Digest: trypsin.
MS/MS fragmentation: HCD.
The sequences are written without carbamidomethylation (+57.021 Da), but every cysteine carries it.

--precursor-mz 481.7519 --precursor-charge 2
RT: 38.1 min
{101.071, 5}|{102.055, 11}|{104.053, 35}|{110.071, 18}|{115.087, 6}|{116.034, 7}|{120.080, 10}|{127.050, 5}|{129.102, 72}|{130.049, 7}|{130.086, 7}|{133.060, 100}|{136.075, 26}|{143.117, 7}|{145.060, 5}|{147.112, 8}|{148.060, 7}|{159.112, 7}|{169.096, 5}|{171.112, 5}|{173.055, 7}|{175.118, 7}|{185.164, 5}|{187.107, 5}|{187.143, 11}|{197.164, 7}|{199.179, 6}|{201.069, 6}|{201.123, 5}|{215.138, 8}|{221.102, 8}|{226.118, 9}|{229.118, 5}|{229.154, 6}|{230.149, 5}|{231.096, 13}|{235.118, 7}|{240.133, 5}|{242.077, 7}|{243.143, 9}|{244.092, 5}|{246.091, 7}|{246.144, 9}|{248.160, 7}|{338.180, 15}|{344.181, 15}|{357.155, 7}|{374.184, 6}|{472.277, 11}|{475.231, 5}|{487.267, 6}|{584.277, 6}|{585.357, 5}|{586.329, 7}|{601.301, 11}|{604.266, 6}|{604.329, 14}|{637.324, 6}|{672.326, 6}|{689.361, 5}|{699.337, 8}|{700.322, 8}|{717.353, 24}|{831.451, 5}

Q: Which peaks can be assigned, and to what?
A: 133.060: y1, 246.144: y2, 831.451: y7, 246.091: b2, 374.184: b3, 475.231: b4, 604.266: b5, 717.353: b6, 116.034: y1-NH3, 229.118: y2-NH3, 357.155: b3-NH3, 699.337: b6-H2O, 700.322: b6-NH3, 689.361: a6, 344.181: internal TEL, 472.277: internal KTEL, 102.055: Imm-E, 104.053: Imm-M

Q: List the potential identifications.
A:
1. MNKTELIN: near certain, 99%

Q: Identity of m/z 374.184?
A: m/z 374.184 is identified as b3, representing the first 3 residues (MNK), charge 1+.

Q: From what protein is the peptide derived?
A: DNA-binding protein HU 1 (hbs, P08821), residues 1 to 8.

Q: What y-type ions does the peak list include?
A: y1, y2 and y7.

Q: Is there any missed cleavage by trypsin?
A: 1, after K3.